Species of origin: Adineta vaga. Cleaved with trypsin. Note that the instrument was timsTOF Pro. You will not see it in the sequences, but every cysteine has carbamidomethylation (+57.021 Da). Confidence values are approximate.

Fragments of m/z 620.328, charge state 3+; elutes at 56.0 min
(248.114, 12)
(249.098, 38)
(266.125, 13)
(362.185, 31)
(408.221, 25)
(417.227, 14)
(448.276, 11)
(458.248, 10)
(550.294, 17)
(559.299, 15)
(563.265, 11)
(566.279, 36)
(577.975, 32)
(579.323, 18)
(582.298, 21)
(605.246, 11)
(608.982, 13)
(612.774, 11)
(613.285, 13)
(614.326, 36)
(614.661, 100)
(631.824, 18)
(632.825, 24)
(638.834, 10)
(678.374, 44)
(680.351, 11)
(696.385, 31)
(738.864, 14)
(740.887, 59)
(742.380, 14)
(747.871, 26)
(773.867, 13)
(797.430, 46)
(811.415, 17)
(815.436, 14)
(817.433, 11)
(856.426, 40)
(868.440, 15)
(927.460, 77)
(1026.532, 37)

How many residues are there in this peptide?
Length: 16 residues.

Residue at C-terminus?
K (lysine).

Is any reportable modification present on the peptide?
No, there is none to report.

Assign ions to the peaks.
mz,ion
448.276,y4
579.323,y5 +M
742.380,y6 +Y
856.426,y7 +N
927.460,y8 +A
1026.532,y9 +V
582.298,y10^2 +H
638.834,y11^2 +L
740.887,y13^2 +FG
797.430,y14^2 +I
266.125,b2 +QH
696.385,b6
417.227,b7^2 +H
559.299,b10^2 +VAN
248.114,b2-18
249.098,b2-17
362.185,b3-17
566.279,b5-17
678.374,b6-18
815.436,b7-18
408.221,b7-18^2
458.248,b8-17^2
550.294,b10-18^2
631.824,b11-18^2
747.871,b13-18^2
614.326,prec-18^3

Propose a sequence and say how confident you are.
QHIFGLHVANYMTSLK
Estimated confidence: 99%

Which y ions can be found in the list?
y4, y5, y6, y7, y8, y9, y10, y11, y13 and y14.

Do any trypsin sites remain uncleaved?
It has none.

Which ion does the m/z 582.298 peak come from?
m/z 582.298 = y10^2; the last 10 residues (HVANYMTSLK), charge 2+.

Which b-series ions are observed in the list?
b2, b6, b7 and b10.